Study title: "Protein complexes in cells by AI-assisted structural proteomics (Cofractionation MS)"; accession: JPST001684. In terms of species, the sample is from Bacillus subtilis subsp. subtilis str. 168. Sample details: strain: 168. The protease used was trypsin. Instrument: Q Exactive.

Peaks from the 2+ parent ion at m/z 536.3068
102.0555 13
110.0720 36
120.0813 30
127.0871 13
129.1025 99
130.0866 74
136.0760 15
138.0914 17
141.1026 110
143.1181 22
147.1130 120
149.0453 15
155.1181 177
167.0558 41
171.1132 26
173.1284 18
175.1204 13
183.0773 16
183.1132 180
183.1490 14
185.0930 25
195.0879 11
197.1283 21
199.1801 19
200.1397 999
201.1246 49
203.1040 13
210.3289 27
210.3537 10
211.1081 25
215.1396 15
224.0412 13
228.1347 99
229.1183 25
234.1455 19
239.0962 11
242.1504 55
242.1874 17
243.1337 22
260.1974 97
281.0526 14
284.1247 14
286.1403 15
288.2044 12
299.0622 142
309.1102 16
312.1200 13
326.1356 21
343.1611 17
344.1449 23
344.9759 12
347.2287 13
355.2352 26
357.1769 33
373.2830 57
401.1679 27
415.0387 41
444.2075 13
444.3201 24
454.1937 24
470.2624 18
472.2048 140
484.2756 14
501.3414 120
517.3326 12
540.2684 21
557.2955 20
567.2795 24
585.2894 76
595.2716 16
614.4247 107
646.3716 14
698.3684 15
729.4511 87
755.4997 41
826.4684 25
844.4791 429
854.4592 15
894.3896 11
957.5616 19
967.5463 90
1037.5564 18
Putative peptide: NIDDLGALLK (confident)
PTMs: none
Molecular formula: C47H82N12O16
Cleavages seen: 9 of 9
Precursor neutral mass: 1070.599 Da
Peak annotations: 129.1025 = y1-H2O, 130.0866 = y1-NH3, 143.1181 = int(LG-CO), 147.1130 = y1, 171.1132 = int(LG), 200.1397 = a2, 201.1246 = int(ID-CO), 211.1081 = b2-NH3, 228.1347 = b2, 229.1183 = int(ID), 242.1504 = int(LGA), 242.1874 = y2-H2O, 260.1974 = y2, 286.1403 = int(DLG), 326.1356 = b3-NH3, 343.1611 = b3, 344.1449 = int(IDD), 355.2352 = int(LGAL), 357.1769 = int(DLGA), 373.2830 = y3, 401.1679 = int(DDLG), 444.3201 = y4, 501.3414 = y5, 614.4247 = y6, 729.4511 = y7, 826.4684 = y8-H2O, 844.4791 = y8, 957.5616 = y9